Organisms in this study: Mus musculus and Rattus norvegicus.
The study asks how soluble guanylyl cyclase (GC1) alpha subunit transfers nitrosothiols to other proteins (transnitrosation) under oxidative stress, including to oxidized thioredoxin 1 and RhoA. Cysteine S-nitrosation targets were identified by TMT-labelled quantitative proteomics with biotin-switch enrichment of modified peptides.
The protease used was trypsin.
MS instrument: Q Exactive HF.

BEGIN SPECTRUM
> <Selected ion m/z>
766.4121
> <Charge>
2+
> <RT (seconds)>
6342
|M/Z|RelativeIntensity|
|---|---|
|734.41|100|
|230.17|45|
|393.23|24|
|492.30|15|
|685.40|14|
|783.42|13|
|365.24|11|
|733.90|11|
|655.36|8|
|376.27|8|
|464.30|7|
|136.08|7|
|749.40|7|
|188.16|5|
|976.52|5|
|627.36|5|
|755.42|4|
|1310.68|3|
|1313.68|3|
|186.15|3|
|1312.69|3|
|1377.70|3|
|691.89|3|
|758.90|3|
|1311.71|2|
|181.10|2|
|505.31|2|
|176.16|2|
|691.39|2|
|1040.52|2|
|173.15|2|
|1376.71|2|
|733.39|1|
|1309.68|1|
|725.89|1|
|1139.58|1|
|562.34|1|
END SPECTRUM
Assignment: [TMT6plex]-YVYQPM[Oxidation]EK[TMT6plex], probability 99%
Modifications: a TMT 6/10/11-plex tag on the N-terminus, oxidation on M6 and a TMT 6/10/11-plex tag on K8
Chemical formula: C65[13C]8H112N12[15N]2O19S
Error: -4.0 ppm
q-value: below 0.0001
Measured neutral mass: 1530.810 Da
Order not fixed by the main ion series: P5-M6
Fragment matches:
ion	m/z
prec-CH4SO(2+)	734.41
whole tag	230.17
b(1)	393.23
b(2)	492.30
y(4)-CH4SO	685.40
b(4)	783.42
a(1)	365.24
b(3)	655.36
y(1)	376.27
a(2)	464.30
Imm-Y	136.08
y(4)	749.40
y(6)-CH4SO	976.52
a(3)	627.36
a(4)	755.42
y(2)	505.31
y(6)	1040.52
y(7)	1139.58